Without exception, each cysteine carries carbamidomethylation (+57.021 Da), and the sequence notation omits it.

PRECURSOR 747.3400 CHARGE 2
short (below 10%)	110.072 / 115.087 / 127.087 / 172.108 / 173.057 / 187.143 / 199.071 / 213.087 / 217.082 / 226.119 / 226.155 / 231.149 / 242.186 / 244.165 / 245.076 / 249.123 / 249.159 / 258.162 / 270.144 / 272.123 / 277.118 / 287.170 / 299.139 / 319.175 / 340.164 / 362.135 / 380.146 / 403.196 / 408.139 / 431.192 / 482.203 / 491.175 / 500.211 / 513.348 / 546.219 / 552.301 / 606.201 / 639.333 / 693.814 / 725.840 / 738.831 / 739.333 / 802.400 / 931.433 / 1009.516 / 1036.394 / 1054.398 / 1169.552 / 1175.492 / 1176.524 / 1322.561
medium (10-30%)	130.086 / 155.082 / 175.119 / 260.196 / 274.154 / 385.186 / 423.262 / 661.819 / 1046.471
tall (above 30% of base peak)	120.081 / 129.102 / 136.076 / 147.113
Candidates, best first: {"(carb)-KFEDEYSEYLK": 0.90}
Calculated mass: 1492.6722 Da; Precursor error: -4.5 ppm; Matched intensity: 66%; Source protein: Peptidyl-prolyl cis-trans isomerase-like 3 (PPIL3, Q9H2H8); Stretches of unproven order: none
What each peak is: {"147.11": "y1", "260.20": "y2", "423.26": "y3", "552.30": "y4", "639.33": "y5", "802.40": "y6", "931.43": "y7", "1046.47": "y8", "1175.49": "y9", "1322.56": "y10", "172.11": "b1", "319.18": "b2", "129.10": "y1-H2O", "130.09": "y1-NH3", "242.19": "y2-H2O", "431.19": "b3-NH3", "546.22": "b4-NH3", "1054.40": "b8-NH3", "738.83": "prec-NH3++", "199.07": "internal-SE-H2O", "217.08": "internal-SE", "245.08": "internal-ED", "249.12": "internal-FE-CO", "277.12": "internal-FE", "362.14": "internal-EYS-H2O", "380.15": "internal-EYS", "408.14": "internal-DEY", "120.08": "immonium F", "136.08": "immonium Y", "739.33": "prec-NH3++ iso1"}

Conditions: Sample species: Homo sapiens. Sample details: material: lung tissue; clinical group: lung squamous cell carcinoma tumor; method: label-free LC-MS/MS, Q Exactive, basic reversed-phase fractionation; fraction: bRPLC fraction 06. Enzymatic digestion was performed using trypsin. Fragmentation used: HCD.